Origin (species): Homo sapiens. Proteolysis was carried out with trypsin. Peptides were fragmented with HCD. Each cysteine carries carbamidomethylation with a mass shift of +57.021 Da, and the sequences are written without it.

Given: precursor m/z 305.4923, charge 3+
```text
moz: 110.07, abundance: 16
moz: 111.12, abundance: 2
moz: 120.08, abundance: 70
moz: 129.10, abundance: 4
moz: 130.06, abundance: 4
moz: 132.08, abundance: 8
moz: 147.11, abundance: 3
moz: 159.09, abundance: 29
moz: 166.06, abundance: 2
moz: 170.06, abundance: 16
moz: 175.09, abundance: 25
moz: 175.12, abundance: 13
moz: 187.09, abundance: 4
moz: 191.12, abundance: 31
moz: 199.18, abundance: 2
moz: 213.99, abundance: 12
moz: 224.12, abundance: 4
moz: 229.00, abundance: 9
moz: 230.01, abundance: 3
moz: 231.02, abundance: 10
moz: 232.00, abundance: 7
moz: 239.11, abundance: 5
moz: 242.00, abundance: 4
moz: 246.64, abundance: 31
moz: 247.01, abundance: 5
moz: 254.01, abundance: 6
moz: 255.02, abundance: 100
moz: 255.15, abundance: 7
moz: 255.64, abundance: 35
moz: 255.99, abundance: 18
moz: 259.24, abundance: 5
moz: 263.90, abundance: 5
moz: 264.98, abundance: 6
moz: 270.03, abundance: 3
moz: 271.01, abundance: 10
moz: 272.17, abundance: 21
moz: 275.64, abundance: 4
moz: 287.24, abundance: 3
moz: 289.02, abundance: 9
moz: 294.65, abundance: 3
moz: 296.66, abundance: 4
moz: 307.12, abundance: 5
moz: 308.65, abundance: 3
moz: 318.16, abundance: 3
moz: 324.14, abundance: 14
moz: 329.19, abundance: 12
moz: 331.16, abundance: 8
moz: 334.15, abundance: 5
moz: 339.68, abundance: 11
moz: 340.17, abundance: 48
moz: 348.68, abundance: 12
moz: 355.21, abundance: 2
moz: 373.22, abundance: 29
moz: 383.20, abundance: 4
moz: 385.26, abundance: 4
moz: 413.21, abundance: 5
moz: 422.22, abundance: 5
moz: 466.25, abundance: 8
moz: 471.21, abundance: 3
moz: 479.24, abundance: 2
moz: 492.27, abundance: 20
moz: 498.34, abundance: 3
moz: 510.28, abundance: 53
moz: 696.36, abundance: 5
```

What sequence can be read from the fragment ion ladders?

The precursor, m/z 305.4923 with charge state 3+, has neutral mass 913.455 Da.

Start at 19.018 (water plus a proton) and follow the y series from the C-terminus:
y1 175.12: +156.10 = R
y2 272.17: +97.05 = P
y3 373.22: +101.05 = T
y4 510.28: +137.06 = H
y5 696.36: +186.08 = W
Gap from the last y ion to MH+: 218.10 = tentatively A + F, order unknown

So far the sequence reads {218.10}WHTPR, with masses in place of the unread parts.

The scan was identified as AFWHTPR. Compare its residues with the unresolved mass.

AF weighs 218.106, for the gap of 218.10.
Whole peptide: calculated 913.456 Da, measured 913.455.

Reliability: 0.99
Identified fragments:
  110.07 H immonium
  120.08 F immonium
  159.09 W immonium
  175.12 y1
  191.12 a2
  239.11 internal HT
  246.64 y4-H2O(2+)
  255.15 y2-NH3
  255.64 y4(2+)
  272.17 y2
  324.14 internal WH
  334.15 internal FW
  339.68 y5-H2O(2+)
  340.17 y5-NH3(2+)
  348.68 y5(2+)
  355.21 y3-H2O
  373.22 y3
  413.21 y6-H2O(2+)
  422.22 y6(2+)
  471.21 internal FWH
  492.27 y4-H2O
  510.28 y4
  696.36 y5